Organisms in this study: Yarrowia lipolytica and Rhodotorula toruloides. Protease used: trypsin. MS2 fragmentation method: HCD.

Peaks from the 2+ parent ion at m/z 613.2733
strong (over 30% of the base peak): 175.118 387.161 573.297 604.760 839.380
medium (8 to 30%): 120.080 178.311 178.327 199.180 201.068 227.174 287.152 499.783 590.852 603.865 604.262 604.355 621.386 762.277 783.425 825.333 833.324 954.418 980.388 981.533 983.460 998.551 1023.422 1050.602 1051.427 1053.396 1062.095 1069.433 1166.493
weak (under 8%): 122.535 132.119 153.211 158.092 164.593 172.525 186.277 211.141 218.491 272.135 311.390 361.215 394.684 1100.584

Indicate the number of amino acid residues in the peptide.
Length: 9 residues.

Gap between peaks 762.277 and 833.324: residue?
Delta = 71.047; match: alanine (A) (residue mass 71.037).

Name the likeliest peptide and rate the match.
RDDC[+125.0477]FAFAR
Confidence: secure
Lower-ranked matches: -

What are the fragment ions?
m/z 120.080: immonium F
m/z 158.092: y1-NH3
m/z 175.118: y1
m/z 272.135: b2
m/z 387.161: b3
m/z 604.262: prec-H2O++
m/z 604.760: prec-NH3++
m/z 762.277: b5
m/z 833.324: b6
m/z 839.380: y6
m/z 954.418: y7
m/z 980.388: b7
m/z 1051.427: b8
m/z 1069.433: y8
Probably mixed in: ERPDDPDC[+125.0477]PLPDVSR (3+, m/z 612.61): y3 361.215, y5 573.297, b7 825.333, b8 1053.396